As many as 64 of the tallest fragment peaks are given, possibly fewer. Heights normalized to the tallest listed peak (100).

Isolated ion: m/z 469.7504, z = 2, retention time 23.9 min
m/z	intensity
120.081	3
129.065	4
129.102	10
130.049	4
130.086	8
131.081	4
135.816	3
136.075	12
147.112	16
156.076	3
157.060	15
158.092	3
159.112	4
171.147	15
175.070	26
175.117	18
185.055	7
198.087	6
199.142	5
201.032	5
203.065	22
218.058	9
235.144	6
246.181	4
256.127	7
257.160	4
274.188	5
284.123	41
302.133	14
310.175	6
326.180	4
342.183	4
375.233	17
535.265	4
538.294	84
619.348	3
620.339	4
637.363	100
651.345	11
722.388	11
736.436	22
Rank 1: DSVVYTVR, 99%
Chemical formula: C41H67N11O14; Error: -0.7 ppm; Cleavages seen: 6 of 7; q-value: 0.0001; From protein: Tripeptidyl-peptidase 2 (tpp-2, Q09541); Taxon: Caenorhabditis elegans
Ions assigned:
ion	m/z
y1	175.117
y2	274.188
y3	375.233
y4	538.294
y5	637.363
y6	736.436
b2	203.065
b3	302.133
y1-NH3	158.092
y2-NH3	257.160
y5-H2O	619.348
y5-NH3	620.339
b2-H2O	185.055
b3-H2O	284.123
a2	175.070
internal VV-CO	171.147
internal VV	199.142
imm(Y)	136.075

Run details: In terms of species, the sample is from Caenorhabditis elegans. Sample details: material: embryos; treatment: heat stress (26 °C); extract: GFP-Trap immunoprecipitation. For digestion, trypsin was used. MS2 spectra: HCD, acquired on Orbitrap Exploris 480.